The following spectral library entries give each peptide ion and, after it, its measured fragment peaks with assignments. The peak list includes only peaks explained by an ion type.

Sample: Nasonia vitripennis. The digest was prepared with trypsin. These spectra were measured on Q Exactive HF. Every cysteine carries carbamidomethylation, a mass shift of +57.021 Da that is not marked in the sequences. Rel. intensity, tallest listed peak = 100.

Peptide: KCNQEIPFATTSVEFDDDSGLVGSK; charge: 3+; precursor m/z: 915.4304
```text
217.133 : 9 internal PF-CO
245.128 : 13 internal PF
291.165 : 38 y3+
316.165 : 16 internal PFA
390.233 : 23 y4+
417.211 : 10 internal PFAT
544.762 : 11 b9++
560.341 : 11 y6+
595.285 : 12 b10++
636.805 : 9 b11-H2O++
647.373 : 18 y7+
660.272 : 12 b5+
680.318 : 7 b12-H2O++
745.365 : 7 y8-NH3+
756.334 : 14 b6-NH3+
762.400 : 13 y8+
773.359 : 100 b6+
877.425 : 22 y9+
992.451 : 42 y10+
1017.480 : 17 b8+
1088.516 : 30 b9+
1121.517 : 7 y11-H2O+
1139.518 : 64 y11+
1189.560 : 10 b10+
1250.553 : 16 y12-H2O+
1268.561 : 68 y12+
1359.627 : 9 b12-H2O+
1367.631 : 21 y13+
1454.660 : 16 y14+
```
Estimated probability: 99%

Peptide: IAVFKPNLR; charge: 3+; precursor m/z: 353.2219
```text
84.081 : 10 immonium K-NH3
86.097 : 100 immonium L/I
120.081 : 40 immonium F
143.118 : 18 internal AV-CO
157.133 : 25 a2+
171.112 : 7 internal AV
175.119 : 12 y1+
185.128 : 11 b2+
276.170 : 13 internal FK
288.202 : 4 y2+
314.199 : 8 y5++
387.733 : 7 y6++
437.268 : 4 y7++
446.272 : 22 internal AVFK
472.786 : 10 y8++
499.298 : 58 y4+
559.357 : 4 b5+
627.393 : 14 y5+
774.461 : 18 y6+
```
Estimated probability: 99%

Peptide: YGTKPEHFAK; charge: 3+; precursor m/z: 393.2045
```text
84.045 : 3 immonium E-H2O
84.081 : 29 immonium K-NH3
110.071 : 13 immonium H
120.081 : 8 immonium F
129.102 : 89 y1-H2O+
130.086 : 10 y1-NH3+
136.076 : 100 immonium Y
147.113 : 24 y1+
218.150 : 7 y2+
364.159 : 3 internal PEH
364.691 : 5 y6++
428.738 : 6 y7++
502.276 : 6 y4+
507.771 : 13 y9++
728.372 : 32 y6+
```
Estimated probability: 99%

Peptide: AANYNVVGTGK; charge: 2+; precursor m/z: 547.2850
```text
84.081 : 47 immonium K-NH3
87.056 : 67 immonium N
115.087 : 89 a2+
129.102 : 100 y1-H2O+
130.086 : 23 y1-NH3+
136.075 : 86 immonium Y
143.081 : 85 b2+
147.112 : 57 y1+
158.092 : 51 internal AN-CO
186.087 : 52 internal AN
204.134 : 33 y2+
250.118 : 42 internal NY-CO
257.124 : 51 b3+
278.113 : 39 internal NY
344.193 : 24 y4-H2O+
362.203 : 84 y4+
461.271 : 82 y5+
560.342 : 39 y6+
674.383 : 84 y7+
837.441 : 48 y8+
951.487 : 35 y9+
```
Estimated probability: 99%